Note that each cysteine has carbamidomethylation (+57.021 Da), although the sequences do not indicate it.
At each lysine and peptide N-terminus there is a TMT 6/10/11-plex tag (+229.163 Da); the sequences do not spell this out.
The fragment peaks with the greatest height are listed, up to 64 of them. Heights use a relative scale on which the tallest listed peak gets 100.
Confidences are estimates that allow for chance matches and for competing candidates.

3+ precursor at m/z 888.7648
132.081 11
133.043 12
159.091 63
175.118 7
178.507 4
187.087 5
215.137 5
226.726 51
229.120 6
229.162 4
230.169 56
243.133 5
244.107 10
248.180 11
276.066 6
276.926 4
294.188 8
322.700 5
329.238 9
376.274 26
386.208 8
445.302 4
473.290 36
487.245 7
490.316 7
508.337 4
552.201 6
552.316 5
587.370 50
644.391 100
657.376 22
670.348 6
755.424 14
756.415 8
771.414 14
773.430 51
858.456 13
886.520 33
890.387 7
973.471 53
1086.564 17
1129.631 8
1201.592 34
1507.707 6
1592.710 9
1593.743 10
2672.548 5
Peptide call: VGSPSGGSDLDCSSGWLEGPNK (99%)
Modifications: only the fixed ones; Monoisotopic mass: 2663.2903 Da; Mass error: -6.6 ppm; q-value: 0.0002; Stretches of unproven order: G2-S3, P4-S5, C12-S14
Peak labels: y1 = 376.274; y2 = 490.316; y3 = 587.370; y3²⁺ = 294.188; y4 = 644.391; y4²⁺ = 322.700; y5 = 773.430; y6 = 886.520; y8 = 1129.631; b1 = 329.238; b3 = 473.290; b5 = 657.376; b7 = 771.414; b8 = 858.456; b9 = 973.471; b10 = 1086.564; b11 = 1201.592; b15 = 1592.710; y5-H2O = 755.424; y5-NH3 = 756.415; a3 = 445.302; int LE-CO = 215.137; int DL = 229.120; int LE = 243.133; int GW = 244.107; int DC = 276.066; immonium C(cam) = 133.043; immonium W = 159.091; intact tag = 230.169

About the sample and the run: The sample comes from Arabidopsis thaliana. Enzyme used for proteolysis: trypsin. Spectra were acquired by HCD fragmentation; the instrument was Q Exactive.